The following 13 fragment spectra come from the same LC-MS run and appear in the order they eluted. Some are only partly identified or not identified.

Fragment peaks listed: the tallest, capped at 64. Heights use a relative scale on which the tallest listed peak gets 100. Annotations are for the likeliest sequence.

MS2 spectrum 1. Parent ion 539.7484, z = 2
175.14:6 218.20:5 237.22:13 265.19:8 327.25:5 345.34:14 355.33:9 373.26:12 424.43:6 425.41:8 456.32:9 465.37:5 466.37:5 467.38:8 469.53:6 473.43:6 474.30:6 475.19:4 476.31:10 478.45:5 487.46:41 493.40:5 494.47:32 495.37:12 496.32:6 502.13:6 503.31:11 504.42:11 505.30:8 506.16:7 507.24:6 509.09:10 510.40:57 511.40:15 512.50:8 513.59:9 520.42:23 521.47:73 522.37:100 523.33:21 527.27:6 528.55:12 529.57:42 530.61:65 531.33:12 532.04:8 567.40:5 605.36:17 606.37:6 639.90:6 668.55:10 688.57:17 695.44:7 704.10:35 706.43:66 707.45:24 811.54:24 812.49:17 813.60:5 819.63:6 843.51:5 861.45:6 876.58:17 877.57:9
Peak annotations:
175.14: a2
218.20: y2
345.34: a4
355.33: b4-H2O
373.26: b4
456.32: b5-H2O
476.31: y4
530.61: precursor-H2O(2+)
605.36: y5
606.37: y5+i
706.43: y6
707.45: y6+i
819.63: y7
843.51: b8-H2O
861.45: b8
876.58: y8
877.57: y8+i
Proposed peptide: N(deam)SGLTEEEAK
How sure: 98%

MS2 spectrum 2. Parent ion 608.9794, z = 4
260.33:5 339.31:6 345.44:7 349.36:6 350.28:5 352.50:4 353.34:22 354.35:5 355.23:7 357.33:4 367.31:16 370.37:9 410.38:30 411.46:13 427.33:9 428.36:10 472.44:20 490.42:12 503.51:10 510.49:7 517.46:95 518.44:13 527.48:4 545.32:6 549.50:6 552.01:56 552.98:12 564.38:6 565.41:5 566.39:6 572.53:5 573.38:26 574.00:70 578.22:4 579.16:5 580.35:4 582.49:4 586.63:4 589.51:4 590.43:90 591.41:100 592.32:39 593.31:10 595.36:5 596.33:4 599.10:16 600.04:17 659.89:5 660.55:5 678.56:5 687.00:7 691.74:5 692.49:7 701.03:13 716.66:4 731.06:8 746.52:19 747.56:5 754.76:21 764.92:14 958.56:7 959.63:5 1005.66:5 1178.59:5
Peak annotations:
349.36: y2
517.46: y8(2+)
574.00: y9(2+)
578.22: y4
659.89: y11(2+)
701.03: b13(2+)
Proposed peptide: GDAC(cam)DHDDDNDGIPDDKDNC(pam)R
How sure: 70%

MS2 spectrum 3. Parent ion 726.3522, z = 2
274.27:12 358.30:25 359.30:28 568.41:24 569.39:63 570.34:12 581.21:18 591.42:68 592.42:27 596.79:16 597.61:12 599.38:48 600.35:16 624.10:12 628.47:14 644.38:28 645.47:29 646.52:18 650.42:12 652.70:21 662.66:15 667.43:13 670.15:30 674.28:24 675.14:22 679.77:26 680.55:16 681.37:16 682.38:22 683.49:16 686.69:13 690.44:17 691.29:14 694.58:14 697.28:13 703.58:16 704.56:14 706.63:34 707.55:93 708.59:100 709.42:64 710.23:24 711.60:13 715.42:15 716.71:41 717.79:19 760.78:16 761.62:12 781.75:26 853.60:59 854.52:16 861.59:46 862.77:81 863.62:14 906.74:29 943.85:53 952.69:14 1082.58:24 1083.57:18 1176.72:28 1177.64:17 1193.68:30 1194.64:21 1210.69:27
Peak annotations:
591.42: y5
592.42: y5+i
599.38: b5
600.35: b5+i
670.15: y11(2+)
706.63: y6
853.60: y7
854.52: y7+i
861.59: b7
1082.58: y9
1083.57: y9+i
1176.72: b10
1177.64: b10+i
1193.68: y10-NH3
1194.64: y10-NH3+i
1210.69: y10
Proposed peptide: LKQNDFN(deam)SVEEK
How sure: 98%

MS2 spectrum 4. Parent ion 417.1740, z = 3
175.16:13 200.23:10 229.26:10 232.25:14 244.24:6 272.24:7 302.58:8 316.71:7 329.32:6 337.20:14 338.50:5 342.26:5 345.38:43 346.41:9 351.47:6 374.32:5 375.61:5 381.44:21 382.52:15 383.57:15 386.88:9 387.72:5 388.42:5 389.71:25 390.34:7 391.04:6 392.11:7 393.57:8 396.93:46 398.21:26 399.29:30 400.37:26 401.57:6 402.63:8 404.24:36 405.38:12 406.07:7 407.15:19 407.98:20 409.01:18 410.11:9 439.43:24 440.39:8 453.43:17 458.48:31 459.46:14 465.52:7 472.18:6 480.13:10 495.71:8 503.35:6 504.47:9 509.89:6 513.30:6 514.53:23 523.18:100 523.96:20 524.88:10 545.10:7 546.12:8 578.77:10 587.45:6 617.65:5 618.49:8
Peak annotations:
175.16: y1
232.25: y2
345.38: y3
396.93: y6(2+) or b5(2+)
453.43: b6(2+)
458.48: y4
465.52: y7(2+)
509.89: b7(2+)
Proposed peptide: C(cam)C(cam)HC(cam)C(pam)LLGR
How sure: 75%

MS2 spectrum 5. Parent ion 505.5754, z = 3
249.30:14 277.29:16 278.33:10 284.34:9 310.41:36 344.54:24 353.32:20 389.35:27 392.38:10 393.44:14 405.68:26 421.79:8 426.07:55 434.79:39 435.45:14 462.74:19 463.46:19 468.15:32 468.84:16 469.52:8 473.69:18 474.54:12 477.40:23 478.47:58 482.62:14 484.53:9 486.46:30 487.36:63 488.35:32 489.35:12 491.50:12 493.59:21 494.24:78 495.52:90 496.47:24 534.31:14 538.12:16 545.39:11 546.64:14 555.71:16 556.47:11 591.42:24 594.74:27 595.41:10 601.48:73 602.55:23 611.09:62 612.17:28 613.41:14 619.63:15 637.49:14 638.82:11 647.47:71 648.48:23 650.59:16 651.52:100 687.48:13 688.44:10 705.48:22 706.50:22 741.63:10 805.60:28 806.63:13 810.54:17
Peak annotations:
249.30: a2
277.29: b2
353.32: y6(2+)
389.35: y3
434.79: y7(2+)
491.50: y8(2+)
534.31: b4
591.42: y5
647.47: b5
648.48: b5+i
705.48: y6
810.54: b6
Proposed peptide: YLQEIYNSN(deam)NQK
How sure: 70%
Lower-ranked matches: YLQEIYNSNN(deam)QK [15%]; YLQEIYNSNNQ(deam)K [5%]

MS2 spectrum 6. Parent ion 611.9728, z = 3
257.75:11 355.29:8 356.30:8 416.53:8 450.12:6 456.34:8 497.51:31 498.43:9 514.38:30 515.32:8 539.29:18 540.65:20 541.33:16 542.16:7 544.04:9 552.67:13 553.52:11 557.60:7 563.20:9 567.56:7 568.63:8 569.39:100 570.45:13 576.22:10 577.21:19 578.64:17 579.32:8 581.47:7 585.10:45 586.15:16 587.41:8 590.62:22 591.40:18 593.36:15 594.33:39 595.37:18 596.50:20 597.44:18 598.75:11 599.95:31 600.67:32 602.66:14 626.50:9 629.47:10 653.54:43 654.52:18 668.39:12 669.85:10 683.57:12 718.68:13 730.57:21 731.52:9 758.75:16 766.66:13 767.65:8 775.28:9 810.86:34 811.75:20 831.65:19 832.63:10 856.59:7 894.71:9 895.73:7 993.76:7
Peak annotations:
416.53: y7(2+)
514.38: y4
515.32: y4+i
544.04: b8-H2O(2+)
569.39: y13(3+)
577.21: y9(2+)
629.47: y5
669.85: y10(2+)
718.68: y11(2+)
730.57: y6
731.52: y6+i
766.66: b12(2+)
831.65: y7
832.63: y7+i
856.59: b6
Proposed peptide: ELRPWC(pam)FTTDPNKR
How sure: 65%

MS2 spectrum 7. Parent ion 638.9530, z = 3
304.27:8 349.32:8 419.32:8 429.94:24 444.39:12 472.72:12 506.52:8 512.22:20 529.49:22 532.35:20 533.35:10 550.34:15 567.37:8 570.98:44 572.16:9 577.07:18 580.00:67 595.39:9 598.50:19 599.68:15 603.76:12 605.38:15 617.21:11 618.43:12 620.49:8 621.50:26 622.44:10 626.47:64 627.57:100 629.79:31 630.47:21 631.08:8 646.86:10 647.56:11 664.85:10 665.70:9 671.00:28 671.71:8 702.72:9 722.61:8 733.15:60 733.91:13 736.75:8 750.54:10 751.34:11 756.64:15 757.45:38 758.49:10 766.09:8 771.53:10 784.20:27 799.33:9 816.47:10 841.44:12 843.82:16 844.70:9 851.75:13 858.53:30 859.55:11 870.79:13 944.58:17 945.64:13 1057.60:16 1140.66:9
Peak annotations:
349.32: y2
429.94: y6(2+)
444.39: b8(2+)
512.22: y3
529.49: b10(2+)
550.34: y9(2+)
570.98: b11-H2O(2+)
580.00: b11(2+)
605.38: b5
626.47: y4
702.72: b13(2+)
757.45: y5
758.49: y5+i
784.20: b14(2+)
816.47: b7
841.44: y6-NH3
858.53: y6
859.55: y6+i
944.58: b9
945.64: b9+i
1057.60: b10
1140.66: b11-H2O
Proposed peptide: TPENYPNAGLTMNYC(pam)R
How sure: 75%

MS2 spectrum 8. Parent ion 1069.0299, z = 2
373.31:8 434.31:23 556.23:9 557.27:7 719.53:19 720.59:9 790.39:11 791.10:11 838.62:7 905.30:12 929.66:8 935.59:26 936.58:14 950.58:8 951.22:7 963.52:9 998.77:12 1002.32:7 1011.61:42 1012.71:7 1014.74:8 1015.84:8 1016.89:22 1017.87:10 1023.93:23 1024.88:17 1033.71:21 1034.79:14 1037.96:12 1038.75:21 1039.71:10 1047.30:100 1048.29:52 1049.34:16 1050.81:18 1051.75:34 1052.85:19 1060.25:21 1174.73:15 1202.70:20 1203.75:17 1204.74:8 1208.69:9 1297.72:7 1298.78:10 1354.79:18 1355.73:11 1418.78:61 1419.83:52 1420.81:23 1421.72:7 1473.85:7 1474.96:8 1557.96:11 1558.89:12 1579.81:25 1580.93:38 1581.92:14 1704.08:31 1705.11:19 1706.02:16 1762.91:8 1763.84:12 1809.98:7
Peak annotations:
434.31: y4
719.53: b6
720.59: b6+i
838.62: y7
929.66: b8
935.59: y8
936.58: y8+i
1060.25: precursor-H2O(2+)
1174.73: a10
1202.70: b10
1203.75: b10+i
1208.69: y10
1418.78: y12
1419.83: y12+i
1473.85: b12
1474.96: b12+i
1557.96: b13-NH3 or y13-NH3
1704.08: b14
1705.11: b14+i
Proposed peptide: YGQTIRPIC(cam)LPC(pam)TEGTTR
How sure: 40%

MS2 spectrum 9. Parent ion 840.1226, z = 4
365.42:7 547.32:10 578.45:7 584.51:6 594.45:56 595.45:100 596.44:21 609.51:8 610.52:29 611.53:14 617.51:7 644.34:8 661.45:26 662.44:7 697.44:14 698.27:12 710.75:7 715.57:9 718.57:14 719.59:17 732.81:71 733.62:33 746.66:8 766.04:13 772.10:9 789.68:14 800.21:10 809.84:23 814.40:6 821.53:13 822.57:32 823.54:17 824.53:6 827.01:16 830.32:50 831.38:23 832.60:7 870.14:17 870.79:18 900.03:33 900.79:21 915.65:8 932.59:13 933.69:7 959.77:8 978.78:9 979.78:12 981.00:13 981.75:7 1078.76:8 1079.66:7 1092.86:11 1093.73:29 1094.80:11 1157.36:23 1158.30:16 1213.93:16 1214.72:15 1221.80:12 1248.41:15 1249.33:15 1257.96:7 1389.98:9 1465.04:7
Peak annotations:
547.32: y4
644.34: y5-NH3
661.45: y5
662.44: y5+i
830.32: b13(2+)
900.03: b23(3+)
932.59: y8
933.69: y8+i
978.78: y17(2+)
981.00: b25(3+)
1157.36: b19(2+)
1213.93: b20(2+)
Proposed peptide: MVQEQC(cam)C(cam)HSQLEELHC(pam)ATGISLANEQDR
How sure: 30%

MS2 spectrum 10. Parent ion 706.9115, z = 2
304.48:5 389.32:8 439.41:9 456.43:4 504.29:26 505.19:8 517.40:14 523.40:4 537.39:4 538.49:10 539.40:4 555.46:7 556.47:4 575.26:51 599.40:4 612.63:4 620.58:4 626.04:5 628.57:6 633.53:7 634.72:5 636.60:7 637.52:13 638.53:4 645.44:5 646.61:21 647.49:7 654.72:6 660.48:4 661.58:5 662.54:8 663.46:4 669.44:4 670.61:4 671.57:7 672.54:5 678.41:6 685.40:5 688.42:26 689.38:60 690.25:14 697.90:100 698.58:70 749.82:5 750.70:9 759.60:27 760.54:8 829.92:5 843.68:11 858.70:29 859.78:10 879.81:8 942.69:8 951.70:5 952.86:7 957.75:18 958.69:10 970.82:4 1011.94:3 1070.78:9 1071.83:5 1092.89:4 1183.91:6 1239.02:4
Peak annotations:
304.48: y2
439.41: b4-NH3
456.43: b4
517.40: y4
538.49: b5-NH3
539.40: b5-NH3+i
555.46: b5
628.57: y5-H2O
636.60: b6-H2O
637.52: b6-NH3
638.53: b6-NH3+i
646.61: y5
647.49: y5+i
654.72: b6
697.90: precursor-H2O(2+)
749.82: b7-H2O
750.70: b7-NH3
759.60: y6
760.54: y6+i
858.70: y7
859.78: y7+i
957.75: y8
958.69: y8+i
1070.78: y9
1071.83: y9+i
1092.89: b10-NH3
1183.91: y10
1239.02: b11
Proposed peptide: QTIIVVLENVQ(deam)R
How sure: 50%
Lower-ranked matches: QTIIVVLEN(deam)VQR [50%]

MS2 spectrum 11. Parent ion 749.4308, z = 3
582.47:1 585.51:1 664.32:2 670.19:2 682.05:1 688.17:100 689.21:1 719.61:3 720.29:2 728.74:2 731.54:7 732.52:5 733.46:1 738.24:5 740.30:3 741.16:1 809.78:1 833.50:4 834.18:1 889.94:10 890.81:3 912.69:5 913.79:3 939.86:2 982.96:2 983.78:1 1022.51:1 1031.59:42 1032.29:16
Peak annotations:
688.17: y18(3+)
719.61: y12(2+)
889.94: y15(2+)
982.96: y17(2+)
1031.59: y18(2+)
Proposed peptide: GQPSVLQVVNLPIVERPVC(pam)K
How sure: 30%

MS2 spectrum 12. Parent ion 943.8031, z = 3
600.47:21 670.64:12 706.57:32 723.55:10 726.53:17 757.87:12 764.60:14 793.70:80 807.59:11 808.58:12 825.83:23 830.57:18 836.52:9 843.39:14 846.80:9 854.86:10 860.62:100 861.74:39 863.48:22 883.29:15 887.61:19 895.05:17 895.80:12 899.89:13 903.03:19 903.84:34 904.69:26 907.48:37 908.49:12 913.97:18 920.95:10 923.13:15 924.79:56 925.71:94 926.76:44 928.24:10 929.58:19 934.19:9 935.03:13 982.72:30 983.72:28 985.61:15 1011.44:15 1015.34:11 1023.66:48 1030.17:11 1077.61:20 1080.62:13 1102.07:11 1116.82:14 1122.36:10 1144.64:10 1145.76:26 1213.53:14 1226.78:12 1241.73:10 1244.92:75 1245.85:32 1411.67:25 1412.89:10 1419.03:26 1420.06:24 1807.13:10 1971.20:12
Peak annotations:
600.47: y5
706.57: y12(2+)
723.55: b7-NH3
793.70: y13(2+)
830.57: b15(2+)
836.52: b8-NH3
843.39: y14(2+)
860.62: y7
861.74: y7+i
895.05: b16-H2O(2+)
903.84: b16(2+)
924.79: y15(2+)
982.72: b9
985.61: b17(2+)
1023.66: y8
1145.76: b10
1226.78: b11-H2O
1244.92: b11
1245.85: b11+i
1807.13: b16
Proposed peptide: LLQEGQALEYVC(pam)PSGFYPYPVQTR
How sure: 40%

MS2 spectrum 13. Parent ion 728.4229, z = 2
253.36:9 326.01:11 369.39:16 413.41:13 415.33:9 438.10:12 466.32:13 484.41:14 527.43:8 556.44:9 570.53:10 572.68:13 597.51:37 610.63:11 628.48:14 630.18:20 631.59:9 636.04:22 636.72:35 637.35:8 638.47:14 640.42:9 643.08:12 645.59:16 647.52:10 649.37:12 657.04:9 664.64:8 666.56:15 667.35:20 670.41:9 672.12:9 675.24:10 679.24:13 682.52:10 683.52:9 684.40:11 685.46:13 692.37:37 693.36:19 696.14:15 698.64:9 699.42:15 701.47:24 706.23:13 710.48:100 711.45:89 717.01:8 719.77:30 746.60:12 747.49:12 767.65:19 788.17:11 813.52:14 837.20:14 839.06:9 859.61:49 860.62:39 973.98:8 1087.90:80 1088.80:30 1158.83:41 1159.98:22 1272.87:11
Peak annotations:
369.39: b4
466.32: b5-H2O
484.41: b5
597.51: b6
631.59: y5
636.72: y11(2+)
672.12: y12(2+)
710.48: b7
719.77: precursor-H2O(2+)
746.60: y6
859.61: y7
1087.90: y9
1088.80: y9+i
1158.83: y10
1159.98: y10+i
Proposed peptide: IAIAN(deam)IIDEIIEK
How sure: 95%

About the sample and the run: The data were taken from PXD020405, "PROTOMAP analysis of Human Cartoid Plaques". The sample was prepared from Homo sapiens. 100 µg protein extract separated on 10% SDS-PAGE; each lane cut into 22 bands, in-gel trypsin digestion; label-free LC-MS/MS on LTQ or LTQ Orbitrap Velos. The proteins underwent trypsin digestion. The fragmentation method was CID. Low-resolution MS/MS; allow 0.5 m/z on fragment masses.